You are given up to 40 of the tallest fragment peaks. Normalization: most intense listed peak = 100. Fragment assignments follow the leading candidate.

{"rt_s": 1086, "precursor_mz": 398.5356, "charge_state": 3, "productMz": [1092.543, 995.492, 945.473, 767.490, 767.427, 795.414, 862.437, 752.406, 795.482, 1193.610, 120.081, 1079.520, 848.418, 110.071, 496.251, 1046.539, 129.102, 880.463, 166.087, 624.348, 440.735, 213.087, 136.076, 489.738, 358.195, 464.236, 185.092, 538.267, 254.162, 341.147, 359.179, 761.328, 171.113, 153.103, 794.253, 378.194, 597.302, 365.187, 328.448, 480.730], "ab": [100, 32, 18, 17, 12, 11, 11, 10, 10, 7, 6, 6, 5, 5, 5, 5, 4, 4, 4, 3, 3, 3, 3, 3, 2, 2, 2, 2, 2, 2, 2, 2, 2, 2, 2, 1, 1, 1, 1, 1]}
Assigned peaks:
1092.543 → y9
995.492 → y8
752.406 → y6
120.081 → immonium F
496.251 → y4
880.463 → y7
166.087 → y1
624.348 → y5
440.735 → y7^2
213.087 → int(PD)
489.738 → y8-17^2
185.092 → int(PD-28)
538.267 → y9-17^2
341.147 → int(PDQ)
171.113 → a2
597.302 → prec^2
Peptide call: TPDQQKRSSF (99%)
Calculated monoisotopic mass: 1192.5836 Da | Precursor mass error: +1.1 ppm | Share of listed intensity explained: 58% | Bonds covered: 7 of 9 | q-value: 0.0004 | Protein match: Ras-related protein Rab-8A (RAB8A, P61006) | Protein positions: 192-201 | Organism: Homo sapiens | Order not fixed by the main ion series: R7-S9

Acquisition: This one is from Homo sapiens. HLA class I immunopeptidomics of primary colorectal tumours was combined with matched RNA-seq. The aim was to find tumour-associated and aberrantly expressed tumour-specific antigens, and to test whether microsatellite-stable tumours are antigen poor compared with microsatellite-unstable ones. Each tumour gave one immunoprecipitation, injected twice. Measurement was carried out with no protease digestion. Instrument of acquisition: Orbitrap Ascend.